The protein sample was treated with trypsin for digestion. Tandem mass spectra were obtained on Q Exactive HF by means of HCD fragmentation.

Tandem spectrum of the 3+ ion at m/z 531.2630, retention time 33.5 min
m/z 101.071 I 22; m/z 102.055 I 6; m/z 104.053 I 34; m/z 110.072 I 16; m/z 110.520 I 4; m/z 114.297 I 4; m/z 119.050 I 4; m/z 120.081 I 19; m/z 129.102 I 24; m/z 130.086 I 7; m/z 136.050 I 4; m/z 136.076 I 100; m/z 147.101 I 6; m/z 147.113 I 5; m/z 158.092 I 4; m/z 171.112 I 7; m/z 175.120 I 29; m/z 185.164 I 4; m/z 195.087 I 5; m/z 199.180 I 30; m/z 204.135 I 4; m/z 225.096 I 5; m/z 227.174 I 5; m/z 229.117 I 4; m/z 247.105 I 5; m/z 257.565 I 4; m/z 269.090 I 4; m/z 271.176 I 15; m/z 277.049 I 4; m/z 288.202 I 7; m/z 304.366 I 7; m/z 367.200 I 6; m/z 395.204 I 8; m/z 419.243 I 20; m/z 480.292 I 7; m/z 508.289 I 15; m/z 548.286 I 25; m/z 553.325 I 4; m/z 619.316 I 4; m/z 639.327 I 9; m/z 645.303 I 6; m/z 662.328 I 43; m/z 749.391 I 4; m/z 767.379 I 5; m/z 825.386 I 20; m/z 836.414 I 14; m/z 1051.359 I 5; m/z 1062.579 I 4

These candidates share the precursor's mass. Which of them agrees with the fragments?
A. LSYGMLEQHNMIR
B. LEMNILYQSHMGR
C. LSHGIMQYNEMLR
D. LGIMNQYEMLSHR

Candidate C. Matched b and y ions stand at 3 for A, 1 for B, 10 for C and 2 for D.

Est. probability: 0.99
Fragment ions: immonium Q 101.071, immonium E 102.055, immonium M 104.053, immonium H 110.072, immonium Y 136.076, y1-NH3 158.092, internal GI 171.112, y1 175.120, internal HG 195.087, internal SH 225.096, y2-NH3 271.176, y2 288.202, b4 395.204, y3 419.243, a5 480.292, b5 508.289, y4 548.286, b6 639.327, y5-NH3 645.303, y5 662.328, b7 767.379, y6 825.386